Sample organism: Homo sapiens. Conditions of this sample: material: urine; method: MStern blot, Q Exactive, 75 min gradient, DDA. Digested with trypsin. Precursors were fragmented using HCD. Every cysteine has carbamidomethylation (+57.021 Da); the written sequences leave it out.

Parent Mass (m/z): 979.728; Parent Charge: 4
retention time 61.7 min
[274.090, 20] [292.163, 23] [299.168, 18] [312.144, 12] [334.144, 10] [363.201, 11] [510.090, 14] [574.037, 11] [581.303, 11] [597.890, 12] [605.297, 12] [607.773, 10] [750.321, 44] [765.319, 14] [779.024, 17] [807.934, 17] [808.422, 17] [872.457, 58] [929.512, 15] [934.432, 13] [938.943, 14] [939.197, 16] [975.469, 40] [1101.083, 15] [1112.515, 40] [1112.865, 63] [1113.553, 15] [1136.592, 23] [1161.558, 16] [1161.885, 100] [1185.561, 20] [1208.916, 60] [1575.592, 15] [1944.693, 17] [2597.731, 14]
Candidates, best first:
#1 YKAAFTECCQAADKAACLLPKLDELRDEGKASSAK, 60%
#2 none of these, 40%
Peak assignments:
[274.090, 20] [?] [292.163, 23] [b2] [299.168, 18] [?] [312.144, 12] [?] [334.144, 10] [?] [363.201, 11] [b3] [510.090, 14] [?] [574.037, 11] [?] [581.303, 11] [b5] [597.890, 12] [?] [605.297, 12] [?] [607.773, 10] [?] [750.321, 44] [?] [765.319, 14] [?] [779.024, 17] [?] [807.934, 17] [?] [808.422, 17] [?] [872.457, 58] [y16^2] [929.512, 15] [?] [934.432, 13] [?] [938.943, 14] [?] [939.197, 16] [?] [975.469, 40] [p-17^4] [1101.083, 15] [y20^2] [1112.515, 40] [y30^3] [1112.865, 63] [?] [1113.553, 15] [?] [1136.592, 23] [y21^2] [1161.558, 16] [y31^3] [1161.885, 100] [?] [1185.561, 20] [?] [1208.916, 60] [y33^3] [1575.592, 15] [?] [1944.693, 17] [?] [2597.731, 14] [?]